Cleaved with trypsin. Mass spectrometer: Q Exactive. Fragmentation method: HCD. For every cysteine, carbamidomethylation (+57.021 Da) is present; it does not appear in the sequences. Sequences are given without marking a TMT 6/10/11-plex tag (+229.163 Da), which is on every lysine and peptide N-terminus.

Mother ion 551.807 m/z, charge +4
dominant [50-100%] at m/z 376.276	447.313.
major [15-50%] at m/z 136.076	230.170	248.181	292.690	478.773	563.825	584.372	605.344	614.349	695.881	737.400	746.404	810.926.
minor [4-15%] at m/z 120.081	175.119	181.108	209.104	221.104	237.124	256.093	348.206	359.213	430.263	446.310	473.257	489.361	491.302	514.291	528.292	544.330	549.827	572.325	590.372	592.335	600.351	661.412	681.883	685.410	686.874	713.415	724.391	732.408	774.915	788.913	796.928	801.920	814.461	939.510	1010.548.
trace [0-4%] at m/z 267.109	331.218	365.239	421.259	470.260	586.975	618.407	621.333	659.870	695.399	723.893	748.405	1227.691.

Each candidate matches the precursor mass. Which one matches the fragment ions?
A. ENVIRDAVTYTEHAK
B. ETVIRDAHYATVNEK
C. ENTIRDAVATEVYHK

The answer is A.

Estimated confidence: very high
Annotation: 447.31 -> y2; 376.28 -> y1; 292.69 -> y3(2+); 230.17 -> whole tag; 614.35 -> b9(2+); 136.08 -> imm. Y; 737.40 -> b11-H2O(2+); 584.37 -> y3; 810.93 -> b12(2+); 563.83 -> b8(2+); 478.77 -> b6(2+); 695.88 -> b10(2+); 605.34 -> b9-H2O(2+); 746.40 -> b11(2+); 514.29 -> b7(2+); 572.33 -> b3; 473.26 -> b2; 209.10 -> internal HA; 359.21 -> b1; 801.92 -> b12-H2O(2+); 713.42 -> y4; 348.21 -> y4-H2O(2+); 544.33 -> a3; 685.41 -> b4; 939.51 -> b6-NH3; 686.87 -> b10-H2O(2+); 814.46 -> y5; 181.11 -> internal HA-CO; 1010.55 -> b7-NH3; 695.40 -> y4-H2O; 421.26 -> b5(2+); 1227.69 -> b9; 267.11 -> internal EH; 331.22 -> a1; 470.26 -> b6-NH3(2+)